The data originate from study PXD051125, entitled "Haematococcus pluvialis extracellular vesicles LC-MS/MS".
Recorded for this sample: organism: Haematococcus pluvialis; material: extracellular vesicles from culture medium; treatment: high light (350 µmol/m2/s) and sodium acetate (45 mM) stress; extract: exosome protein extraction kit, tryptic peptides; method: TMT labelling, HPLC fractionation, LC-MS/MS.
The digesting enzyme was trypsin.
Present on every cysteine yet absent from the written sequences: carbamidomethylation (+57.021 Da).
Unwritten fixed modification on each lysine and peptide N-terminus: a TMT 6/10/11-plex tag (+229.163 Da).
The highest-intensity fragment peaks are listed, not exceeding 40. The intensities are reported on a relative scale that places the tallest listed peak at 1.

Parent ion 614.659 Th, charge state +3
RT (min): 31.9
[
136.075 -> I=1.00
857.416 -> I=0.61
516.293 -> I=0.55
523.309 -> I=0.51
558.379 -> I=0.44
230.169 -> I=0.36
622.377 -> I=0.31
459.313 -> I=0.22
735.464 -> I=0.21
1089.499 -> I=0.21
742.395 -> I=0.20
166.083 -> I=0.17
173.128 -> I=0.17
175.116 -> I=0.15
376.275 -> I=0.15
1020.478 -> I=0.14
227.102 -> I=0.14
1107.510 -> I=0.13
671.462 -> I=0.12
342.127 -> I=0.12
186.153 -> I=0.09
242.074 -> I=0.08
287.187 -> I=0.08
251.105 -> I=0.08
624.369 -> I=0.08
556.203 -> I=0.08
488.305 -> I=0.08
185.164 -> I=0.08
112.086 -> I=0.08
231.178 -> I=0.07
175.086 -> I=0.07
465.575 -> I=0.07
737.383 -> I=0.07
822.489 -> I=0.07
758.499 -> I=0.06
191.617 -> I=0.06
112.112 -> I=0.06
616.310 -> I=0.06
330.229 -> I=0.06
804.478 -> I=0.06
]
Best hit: QSAPEDYSIVM[Oxidation]K
Reliability: high
PTMs: oxidation on M11 | Chemical formula: C75[13C]8H134N16[15N]2O26S | Calculated monoisotopic mass: 1840.9646 Da | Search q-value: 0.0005 | From protein: NADH dehydrogenase [ubiquinone] iron-sulfur protein 4, mitochondrial (HaLaN_27824, A0A6A0A9A4) | Measured neutral mass: 1840.955 Da
Fragment annotation: 136.075 Imm-Y | 227.102 PE internal | 230.169 cleaved tag | 330.229 a1 | 342.127 PED internal | 376.275 y1 | 459.313 y2-CH4SO | 488.305 a3 | 516.293 b3 | 523.309 y2 | 558.379 y3-CH4SO | 622.377 y3 | 671.462 y4-CH4SO | 735.464 y4 | 742.395 b5 | 758.499 y5-CH4SO | 804.478 y5-H2O | 822.489 y5 | 857.416 b6 | 1020.478 b7 | 1089.499 b8-H2O | 1107.510 b8